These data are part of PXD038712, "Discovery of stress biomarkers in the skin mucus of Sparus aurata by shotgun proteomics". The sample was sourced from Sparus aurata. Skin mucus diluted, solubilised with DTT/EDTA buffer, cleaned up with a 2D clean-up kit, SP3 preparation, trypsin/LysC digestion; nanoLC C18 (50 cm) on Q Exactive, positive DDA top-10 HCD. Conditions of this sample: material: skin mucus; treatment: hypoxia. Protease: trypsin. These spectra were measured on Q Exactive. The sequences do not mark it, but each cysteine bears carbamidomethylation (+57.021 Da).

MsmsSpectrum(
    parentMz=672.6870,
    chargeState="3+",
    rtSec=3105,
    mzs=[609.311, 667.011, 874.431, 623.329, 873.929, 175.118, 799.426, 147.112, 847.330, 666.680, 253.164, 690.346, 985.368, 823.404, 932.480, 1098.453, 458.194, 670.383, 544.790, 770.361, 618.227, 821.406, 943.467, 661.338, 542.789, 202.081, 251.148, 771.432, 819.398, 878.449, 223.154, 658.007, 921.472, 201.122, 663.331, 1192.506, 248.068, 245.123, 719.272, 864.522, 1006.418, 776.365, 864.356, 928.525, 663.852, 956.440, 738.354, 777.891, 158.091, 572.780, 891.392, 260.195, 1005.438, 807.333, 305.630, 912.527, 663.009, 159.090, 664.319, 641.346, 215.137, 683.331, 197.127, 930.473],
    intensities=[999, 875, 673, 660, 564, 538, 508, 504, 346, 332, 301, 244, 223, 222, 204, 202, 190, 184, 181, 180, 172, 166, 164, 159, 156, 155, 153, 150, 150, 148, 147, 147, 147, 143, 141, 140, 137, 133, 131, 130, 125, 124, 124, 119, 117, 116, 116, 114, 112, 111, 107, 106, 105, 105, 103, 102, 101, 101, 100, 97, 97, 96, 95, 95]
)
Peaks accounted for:
- 175.118: y(1)+ +R
- 690.346: y(6)+
- 819.398: y(7)+ +E
- 932.480: y(8)+ +I
- 544.790: y(9)++ +R
- 609.311: y(10)++ +E
- 738.354: y(12)++ +EE
- 823.404: y(14)++ +GI
- 873.929: y(15)++ +T
- 670.383: b(6)+
- 799.426: b(7)+ +E
- 542.789: b(9)++ +ER
- 663.852: b(11)++ +IE
- 777.891: b(13)++ +NN
- 821.406: b(14)++ +S
- 921.472: b(16)++ +LS
- 158.091: y(1)-NH3+
- 245.123: y(2)-NH3+
- 943.467: y(16)-NH3++
- 253.164: b(2)-NH3+
- 771.432: a(7)+
- 666.680: p-H2O+++
- 667.011: p-NH3+++
- 201.122: int SL
- 202.081: int NS
- 874.431: y(15)++ M+1
Possible identities:
- IRTGIEEERIENNSLSR (confidence 99%)
Mods: none
Chemical formula: C82H142N28O31
Mass error: -0.2 ppm
Bonds covered: 12 of 16
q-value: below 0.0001
Protein match: Envoplakin a (evpla, A0A671YGU6)
Neutral mass: 2015.039 Da
Stretches of unproven order: I1-R2, G4-I5, L15-S16